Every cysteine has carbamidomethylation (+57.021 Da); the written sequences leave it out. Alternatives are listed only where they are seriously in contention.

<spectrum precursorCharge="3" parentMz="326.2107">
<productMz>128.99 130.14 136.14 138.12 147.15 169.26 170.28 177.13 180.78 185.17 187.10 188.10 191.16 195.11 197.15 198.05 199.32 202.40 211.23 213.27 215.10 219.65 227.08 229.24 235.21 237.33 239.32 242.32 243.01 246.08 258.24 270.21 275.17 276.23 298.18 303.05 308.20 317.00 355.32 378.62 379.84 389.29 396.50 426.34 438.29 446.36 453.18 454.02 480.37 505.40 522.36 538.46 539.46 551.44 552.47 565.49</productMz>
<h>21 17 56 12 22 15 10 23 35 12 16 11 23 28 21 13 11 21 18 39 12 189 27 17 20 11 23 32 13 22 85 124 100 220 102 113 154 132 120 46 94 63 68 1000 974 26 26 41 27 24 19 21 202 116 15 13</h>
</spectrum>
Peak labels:
147.15,y1
275.17,y2
438.29,y3
219.65,y3²⁺
551.44,y4
276.23,y4²⁺
242.32,b2
355.32,b3
426.34,b4
539.46,b5
270.21,b5²⁺
258.24,y2-NH3
136.14,immonium Y
552.47,y4 M+1
Top hit: KLIALYQK
Confidence: 0.99
Lower-ranked matches: n/a
Modifications: none | Formula: C47H81N11O11 | Mass error: -1.5 ppm | Matched intensity: 69% | Bonds covered: 6 of 7 | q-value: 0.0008 | Protein: Glutamate--tRNA ligase (gltX, A6QEI0) | Taxon: Staphylococcus aureus | Observed mass: 975.610 Da | Stretches of unproven order: K1-L2

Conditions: Sample origin: Staphylococcus aureus subsp. aureus str. Newman. Conditions of this sample: strain: Newman; material: cells; medium: chemically defined medium without methionine; treatment: methionine addition after methionine deprivation; dose: 10 mM methionine. Digestion protease: trypsin. The fragment scans are low resolution (about ±0.5 m/z).